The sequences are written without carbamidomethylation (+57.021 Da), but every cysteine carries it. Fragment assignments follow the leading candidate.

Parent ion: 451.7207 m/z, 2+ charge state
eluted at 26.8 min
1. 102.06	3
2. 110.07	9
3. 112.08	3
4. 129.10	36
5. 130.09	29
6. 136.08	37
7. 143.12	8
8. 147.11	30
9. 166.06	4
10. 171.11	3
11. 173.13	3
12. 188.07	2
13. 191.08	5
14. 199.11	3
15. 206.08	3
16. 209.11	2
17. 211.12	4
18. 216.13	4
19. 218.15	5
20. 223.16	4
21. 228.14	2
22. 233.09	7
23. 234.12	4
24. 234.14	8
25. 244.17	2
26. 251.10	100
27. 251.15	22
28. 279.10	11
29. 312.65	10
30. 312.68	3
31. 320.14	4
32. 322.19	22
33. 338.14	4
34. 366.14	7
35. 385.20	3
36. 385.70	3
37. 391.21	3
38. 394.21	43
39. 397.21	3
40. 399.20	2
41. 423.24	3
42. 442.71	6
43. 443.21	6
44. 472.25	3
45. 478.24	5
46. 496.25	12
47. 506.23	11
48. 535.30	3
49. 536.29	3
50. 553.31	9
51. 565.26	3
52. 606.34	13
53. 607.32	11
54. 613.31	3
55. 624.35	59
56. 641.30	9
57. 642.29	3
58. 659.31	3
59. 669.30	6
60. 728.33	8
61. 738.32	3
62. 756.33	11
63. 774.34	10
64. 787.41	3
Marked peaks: 147.11: y1 +K | 234.14: y2 +S | 397.21: y3 +Y | 553.31: y4 +R | 624.35: y5 +A | 312.68: y5++ | 787.41: y6 +Y | 394.21: y6++ | 279.10: b2 +DY | 506.23: b4 +AR | 669.30: b5 +Y | 756.33: b6 +S | 129.10: y1-H2O | 130.09: y1-NH3 | 216.13: y2-H2O | 535.30: y4-H2O | 536.29: y4-NH3 | 606.34: y5-H2O | 607.32: y5-NH3 | 385.20: y6-H2O++ | 385.70: y6-NH3++ | 738.32: b6-H2O | 251.10: a2 | 478.24: a4 | 641.30: a5 | 728.33: a6 | 442.71: p-H2O++ | 443.21: p-NH3++ | 228.14: internal AR | 391.21: internal YAR | 136.08: imm. Y
Call: DYARYSK
Certainty: near certain, 99%
Lower-ranked matches: none close
Chemical formula: C40H59N11O13 | Monoisotopic mass: 901.4294 Da | Precursor mass error: -2.8 ppm | Explained intensity: 72% | Protein: Transmembrane 9 superfamily member 3 (TM9SF3, Q9HD45) | Location: 251-257 | Organism: Homo sapiens | Measured neutral mass: 901.427 Da | Residues the ladder does not order: none

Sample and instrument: This one is from Homo sapiens. Sample conditions: material: colorectal tissue, microdissected cells (FFPE); clinical group: adenoma. The proteins were cleaved with trypsin. Method used for fragmentation: HCD.